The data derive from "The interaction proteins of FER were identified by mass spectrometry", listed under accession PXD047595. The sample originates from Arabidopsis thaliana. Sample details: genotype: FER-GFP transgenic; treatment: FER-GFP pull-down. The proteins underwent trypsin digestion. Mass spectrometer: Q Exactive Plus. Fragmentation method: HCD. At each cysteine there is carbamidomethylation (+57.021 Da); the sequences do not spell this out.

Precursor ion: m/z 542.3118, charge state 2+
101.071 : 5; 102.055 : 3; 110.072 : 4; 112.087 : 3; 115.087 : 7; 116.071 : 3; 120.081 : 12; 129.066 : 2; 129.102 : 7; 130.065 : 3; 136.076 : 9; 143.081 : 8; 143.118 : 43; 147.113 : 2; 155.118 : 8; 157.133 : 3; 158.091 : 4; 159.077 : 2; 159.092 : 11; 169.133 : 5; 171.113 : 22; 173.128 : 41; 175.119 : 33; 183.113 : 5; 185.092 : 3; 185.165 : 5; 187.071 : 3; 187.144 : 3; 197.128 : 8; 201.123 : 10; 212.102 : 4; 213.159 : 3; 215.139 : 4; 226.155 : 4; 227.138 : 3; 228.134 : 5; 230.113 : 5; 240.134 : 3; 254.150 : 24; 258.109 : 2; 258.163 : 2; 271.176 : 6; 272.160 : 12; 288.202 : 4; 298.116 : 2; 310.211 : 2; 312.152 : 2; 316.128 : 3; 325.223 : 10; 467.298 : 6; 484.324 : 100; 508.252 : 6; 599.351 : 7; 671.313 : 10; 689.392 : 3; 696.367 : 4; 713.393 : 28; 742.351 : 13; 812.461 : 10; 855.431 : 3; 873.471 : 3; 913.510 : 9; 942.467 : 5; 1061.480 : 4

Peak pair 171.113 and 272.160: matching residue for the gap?
The step is 101.047; threonine (T) has residue mass 101.048 and matches it.

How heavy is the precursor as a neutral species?
1082.609 Da, where the mass equals 2 times (m/z − 1.00728).

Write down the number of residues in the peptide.
Its length is 10 residues.

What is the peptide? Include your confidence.
1. GLTVNDPVLR, 99%

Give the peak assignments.
484.324 → y4
143.118 → a2
173.128 → int(TV-CO)
175.119 → y1
713.393 → y6
254.150 → b3-H2O
171.113 → b2
272.160 → b3
201.123 → int(TV)
812.461 → y7
913.510 → y8
197.128 → int(PV)
599.351 → y5
467.298 → y4-NH3
271.176 → y2-NH3
185.165 → int(VL-CO)
169.133 → int(PV-CO)
183.113 → int(TV-H2O)
158.091 → y1-NH3
288.202 → y2
215.139 → int(LT)
696.367 → y6-NH3
187.144 → int(LT-CO)
112.087 → Imm-R-NH3
213.159 → int(VL)
310.211 → int(PVL)

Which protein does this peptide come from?
V-type proton ATPase catalytic subunit A (VHA-A, O23654), residues 75 to 84.

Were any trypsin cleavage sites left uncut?
None.

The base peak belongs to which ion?
The peak at m/z 484.324 is assigned to y4, which represents the last 4 residues (PVLR), charge 1+.